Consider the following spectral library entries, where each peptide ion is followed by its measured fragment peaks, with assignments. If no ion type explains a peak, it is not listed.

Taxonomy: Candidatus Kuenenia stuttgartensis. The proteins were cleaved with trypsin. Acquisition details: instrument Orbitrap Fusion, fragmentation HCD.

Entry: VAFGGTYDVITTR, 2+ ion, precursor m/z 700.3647
• Masse 120.0815 Int. 53 "immonium F"
• Masse 136.0765 Int. 4 "immonium Y"
• Masse 143.1187 Int. 20 "a2"
• Masse 171.1138 Int. 25 "b2"
• Masse 175.1200 Int. 5 "y1"
• Masse 177.1033 Int. 4 "internal-FG-CO"
• Masse 191.1190 Int. 9 "internal-AF-CO"
• Masse 205.0983 Int. 9 "internal-FG"
• Masse 219.1141 Int. 5 "internal-AF"
• Masse 262.1199 Int. 7 "internal-FGG"
• Masse 276.1357 Int. 3 "internal-AFG"
• Masse 276.1680 Int. 4 "y2"
• Masse 318.1829 Int. 3 "b3"
• Masse 333.1574 Int. 3 "internal-AFGG"
• Masse 360.1897 Int. 2 "y3-NH3"
• Masse 363.1682 Int. 3 "internal-FGGT"
• Masse 375.2048 Int. 2 "b4"
• Masse 377.2162 Int. 18 "y3"
• Masse 475.7533 Int. 2 "y8-H2O^2+"
• Masse 490.3006 Int. 22 "y4"
• Masse 504.2641 Int. 6 "y9-H2O^2+"
• Masse 532.7751 Int. 6 "y10-H2O^2+"
• Masse 589.3699 Int. 29 "y5"
• Masse 606.3095 Int. 9 "y11-H2O^2+"
• Masse 615.3153 Int. 3 "y11^2+"
• Masse 704.3973 Int. 36 "y6"
• Masse 867.4615 Int. 47 "y7"
• Masse 968.5093 Int. 20 "y8"
• Masse 1007.5198 Int. 4 "y9-H2O"
• Masse 1025.5315 Int. 42 "y9"
• Masse 1064.5422 Int. 11 "y10-H2O"
• Masse 1082.5529 Int. 100 "y10"
• Masse 1211.6123 Int. 4 "y11-H2O"
• Masse 1229.6221 Int. 44 "y11"
• Masse 1300.6598 Int. 11 "y12"
Reliability: high, 99%